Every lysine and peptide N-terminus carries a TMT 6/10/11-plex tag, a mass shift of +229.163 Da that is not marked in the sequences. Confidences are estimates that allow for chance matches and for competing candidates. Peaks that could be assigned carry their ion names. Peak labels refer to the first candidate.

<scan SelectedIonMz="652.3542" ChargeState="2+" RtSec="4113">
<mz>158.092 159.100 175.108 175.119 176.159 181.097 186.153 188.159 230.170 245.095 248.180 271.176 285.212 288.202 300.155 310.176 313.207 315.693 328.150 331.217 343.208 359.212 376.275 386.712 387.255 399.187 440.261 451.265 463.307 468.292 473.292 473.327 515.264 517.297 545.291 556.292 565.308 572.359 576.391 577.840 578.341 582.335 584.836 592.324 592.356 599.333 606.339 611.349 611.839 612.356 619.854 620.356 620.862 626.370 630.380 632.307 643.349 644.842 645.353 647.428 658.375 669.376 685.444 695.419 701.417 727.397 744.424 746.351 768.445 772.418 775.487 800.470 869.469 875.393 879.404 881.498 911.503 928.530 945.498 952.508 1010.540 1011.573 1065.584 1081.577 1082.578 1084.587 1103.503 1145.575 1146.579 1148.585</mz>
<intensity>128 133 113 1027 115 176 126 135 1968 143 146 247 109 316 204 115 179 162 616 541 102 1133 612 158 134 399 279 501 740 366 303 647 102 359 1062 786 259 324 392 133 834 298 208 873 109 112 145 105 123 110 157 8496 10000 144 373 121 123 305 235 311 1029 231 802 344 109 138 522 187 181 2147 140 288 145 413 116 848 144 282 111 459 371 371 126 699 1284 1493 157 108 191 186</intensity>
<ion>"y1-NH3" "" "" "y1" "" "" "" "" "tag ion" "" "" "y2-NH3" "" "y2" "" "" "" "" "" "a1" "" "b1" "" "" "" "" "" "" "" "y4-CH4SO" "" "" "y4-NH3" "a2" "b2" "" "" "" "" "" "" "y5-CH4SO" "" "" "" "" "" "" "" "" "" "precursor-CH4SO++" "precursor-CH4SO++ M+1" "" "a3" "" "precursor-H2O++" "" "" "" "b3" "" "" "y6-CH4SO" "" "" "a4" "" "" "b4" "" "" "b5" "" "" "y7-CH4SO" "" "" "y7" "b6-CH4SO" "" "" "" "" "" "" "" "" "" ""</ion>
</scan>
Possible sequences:
#1 EWINPM(ox)IR, 99%
PTMs: oxidation on M6; Elemental formula: C56[13C]4H95N14[15N]O15S; Monoisotopic mass: 1302.6957 Da; Species: Drosophila melanogaster; Observed mass: 1302.694 Da

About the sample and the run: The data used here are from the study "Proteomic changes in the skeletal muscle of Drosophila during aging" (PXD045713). Sample: Drosophila melanogaster. The sample: run type: fraction series; strain: w1118; material: thorax (skeletal muscle), male; mixed conditions: age 1 week and 8 weeks; fraction: 2. The proteins underwent trypsin digestion. Instrument: Orbitrap Fusion; fragmentation: HCD.